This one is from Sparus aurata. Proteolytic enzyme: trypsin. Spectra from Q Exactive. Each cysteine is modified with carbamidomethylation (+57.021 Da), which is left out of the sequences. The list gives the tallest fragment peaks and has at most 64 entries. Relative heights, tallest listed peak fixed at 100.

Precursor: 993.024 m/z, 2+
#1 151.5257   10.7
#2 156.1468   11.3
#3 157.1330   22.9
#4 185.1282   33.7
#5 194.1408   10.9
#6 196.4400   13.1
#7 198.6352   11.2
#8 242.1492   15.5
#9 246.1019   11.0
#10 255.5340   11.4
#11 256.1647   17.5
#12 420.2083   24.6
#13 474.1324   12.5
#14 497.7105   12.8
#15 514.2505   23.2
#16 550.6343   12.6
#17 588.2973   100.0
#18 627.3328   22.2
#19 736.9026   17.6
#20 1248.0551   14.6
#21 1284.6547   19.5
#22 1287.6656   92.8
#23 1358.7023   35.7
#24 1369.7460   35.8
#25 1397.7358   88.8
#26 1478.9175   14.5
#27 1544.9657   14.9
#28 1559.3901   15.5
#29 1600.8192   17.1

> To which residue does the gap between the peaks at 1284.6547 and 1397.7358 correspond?
With a residue mass of 113.0841, leucine or isoleucine (L/I) matches the gap of 113.0811.

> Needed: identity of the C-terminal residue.
K = lysine.

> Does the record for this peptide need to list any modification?
No, nothing to report.

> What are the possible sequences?
ALAEELAPERGFLPAGSEK
Match probability: 0.99

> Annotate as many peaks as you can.
157.1330 a2 | 185.1282 b2 | 256.1647 b3 | 420.2083 y4 | 514.2505 b5 | 588.2973 y6 | 627.3328 b6 | 1284.6547 b12 | 1287.6656 y12 | 1358.7023 y13 | 1369.7460 a13 | 1397.7358 b13 | 1600.8192 y15

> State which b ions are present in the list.
b2, b3, b5, b6, b12 and b13.

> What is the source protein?
Betaine-homocysteine methyltransferase (LOC115592654, A0A671VFF0), residues 344 to 362.

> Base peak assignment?
Assignment for m/z 588.2973: y6, i.e. the last 6 residues (PAGSEK), charge 1+.

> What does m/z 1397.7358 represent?
m/z 1397.7358 is b13: the first 13 residues (ALAEELAPERGFL), charge 1+.